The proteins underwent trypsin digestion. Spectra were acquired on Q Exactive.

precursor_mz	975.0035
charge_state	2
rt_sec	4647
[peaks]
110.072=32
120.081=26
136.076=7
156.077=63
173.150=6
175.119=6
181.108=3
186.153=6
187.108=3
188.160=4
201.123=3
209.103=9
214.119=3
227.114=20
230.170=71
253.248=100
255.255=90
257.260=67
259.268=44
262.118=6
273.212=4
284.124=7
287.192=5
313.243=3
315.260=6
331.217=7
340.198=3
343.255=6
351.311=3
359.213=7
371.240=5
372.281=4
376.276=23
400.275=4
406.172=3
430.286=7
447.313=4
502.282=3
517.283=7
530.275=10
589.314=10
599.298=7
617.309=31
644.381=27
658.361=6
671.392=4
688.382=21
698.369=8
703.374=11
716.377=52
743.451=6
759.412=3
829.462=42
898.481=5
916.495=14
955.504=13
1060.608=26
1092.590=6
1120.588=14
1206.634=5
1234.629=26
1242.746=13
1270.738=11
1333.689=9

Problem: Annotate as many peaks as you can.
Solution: 156.08 is y1 +H | 227.11 is y2 +A | 340.20 is y3 +L | 359.21 is b1 +[TMT6plex]-E | 530.28 is b3 +GN | 617.31 is b4 +S | 716.38 is b5 +V | 829.46 is b6 +L | 916.50 is b7 +S | 1120.59 is b9 +GF | 1234.63 is b10 +N | 1333.69 is b11 +V | 209.10 is y2-H2O | 599.30 is b4-H2O | 698.37 is b5-H2O | 898.48 is b7-H2O | 955.50 is b8-H2O | 331.22 is a1 | 502.28 is a3 | 589.31 is a4 | 688.38 is a5 | 1092.59 is a9 | 1206.63 is a10 | 406.17 is internal-SGFN | 110.07 is immonium H | 120.08 is immonium F | 230.17 is intact tag

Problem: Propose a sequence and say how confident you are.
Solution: [TMT6plex]-EGNSVLSGFNVEFLAH
Estimated confidence: firm

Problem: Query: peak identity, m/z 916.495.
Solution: You are looking at b7 at m/z 916.495, which corresponds to the first 7 residues (EGNSVLS), charge 1+.

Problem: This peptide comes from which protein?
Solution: Cupin type-1 domain-containing protein (KIW84_061704, A0A9D4W4Y0, Pisum sativum), residues 232 to 247; number of other genes with the same peptide: 2.

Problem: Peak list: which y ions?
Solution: y1, y2 and y3.

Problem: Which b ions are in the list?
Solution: b1, b3, b4, b5, b6, b7, b9, b10 and b11.